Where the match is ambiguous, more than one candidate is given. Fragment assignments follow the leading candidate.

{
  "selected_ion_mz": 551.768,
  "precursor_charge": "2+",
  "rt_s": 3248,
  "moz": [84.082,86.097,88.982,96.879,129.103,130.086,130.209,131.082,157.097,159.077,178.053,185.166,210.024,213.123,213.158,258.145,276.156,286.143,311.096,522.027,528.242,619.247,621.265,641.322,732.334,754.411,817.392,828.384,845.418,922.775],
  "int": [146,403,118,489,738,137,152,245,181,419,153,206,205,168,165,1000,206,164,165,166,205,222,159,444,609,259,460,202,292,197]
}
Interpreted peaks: 84.082 is imm K-NH3, 129.103 is a2, 130.086 is y1-NH3, 157.097 is b2, 258.145 is a3, 276.156 is y2, 286.143 is b3, 621.265 is y5, 817.392 is y7
Likeliest peptide: GVEPVTEDEK - 90%
PTMs: none
Monoisotopic mass: 1101.5190 Da
Explained intensity: 37%
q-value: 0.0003
Taxon: Saccharomyces cerevisiae
Neutral mass: 1101.521 Da
Order not shown by the fragments: G1-V2, P4-V5, T6-D8, E9-K10

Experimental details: Organism of origin: Saccharomyces cerevisiae. Protease: trypsin. The measurements used Q Exactive as the mass spectrometer and HCD for fragmentation.